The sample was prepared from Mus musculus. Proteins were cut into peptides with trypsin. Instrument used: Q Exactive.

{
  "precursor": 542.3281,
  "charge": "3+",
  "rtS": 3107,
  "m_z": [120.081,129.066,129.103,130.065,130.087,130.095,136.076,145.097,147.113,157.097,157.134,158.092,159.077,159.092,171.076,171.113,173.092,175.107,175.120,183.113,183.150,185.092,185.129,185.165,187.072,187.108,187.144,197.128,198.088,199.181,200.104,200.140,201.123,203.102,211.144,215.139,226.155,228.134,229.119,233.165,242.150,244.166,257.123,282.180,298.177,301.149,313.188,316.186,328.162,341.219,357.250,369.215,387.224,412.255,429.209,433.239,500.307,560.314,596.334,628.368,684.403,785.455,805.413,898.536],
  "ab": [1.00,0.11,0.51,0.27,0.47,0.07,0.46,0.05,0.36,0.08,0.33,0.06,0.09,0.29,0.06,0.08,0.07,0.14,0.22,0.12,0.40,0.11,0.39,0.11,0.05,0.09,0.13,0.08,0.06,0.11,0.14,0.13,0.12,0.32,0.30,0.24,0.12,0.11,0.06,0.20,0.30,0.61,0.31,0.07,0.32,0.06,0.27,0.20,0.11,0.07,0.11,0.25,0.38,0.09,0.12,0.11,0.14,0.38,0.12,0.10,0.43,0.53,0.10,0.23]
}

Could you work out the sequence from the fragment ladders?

The precursor ion at m/z 542.3281 carries charge 3+, so its neutral mass is 1623.962 Da.

y series from the C-terminal end, starting value H2O + H+ (19.018):
y1 147.113: +128.095 = K
y2 244.166: +97.053 = P
y3 357.250: +113.084 = L/I
y ion 684.403: +327.153 = a gap, left open
y ion 785.455: +101.052 = T
y ion 898.536: +113.081 = L/I
Spacing between the final y ion and MH+: 726.43 = a gap, left open

b series, read from the N-terminus, beginning at a proton (1.007):
b2 203.102: +202.095 = perhaps A + M, or T + T (order unknown)
b3 316.186: +113.084 = L/I
b4 387.224: +71.038 = A
b5 500.307: +113.083 = L/I
b6 628.368: +128.061 = Q

The complement of y 898.536 lies 99.07 from b 628.368: V

These steps get as far as [202.095 Da]LALQVLT[327.153 Da]LPK, leaving the gaps open. Leu and Ile weigh the same, so both are written L.

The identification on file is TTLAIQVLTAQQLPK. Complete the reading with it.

202.095 = TT (calculated 202.095)
327.153 = AQQ (calculated 327.154)
Calculated mass 1623.956 Da; observed 1623.962 Da.

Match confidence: 0.99
Labelled peaks: y1-H2O = 129.103 | y1-NH3 = 130.087 | y1 = 147.113 | a2 = 175.107 | b2-H2O = 185.092 | b2 = 203.102 | y2-H2O = 226.155 | y2 = 244.166 | b3-H2O = 298.177 | internal TAQ = 301.149 | internal AIQ = 313.188 | b3 = 316.186 | internal AQQ = 328.162 | internal IQV = 341.219 | y3 = 357.250 | b4-H2O = 369.215 | b4 = 387.224 | internal AIQV = 412.255 | internal TAQQ = 429.209 | b5 = 500.307 | y5-NH3 = 596.334 | b6 = 628.368 | y6 = 684.403 | y7 = 785.455 | y8 = 898.536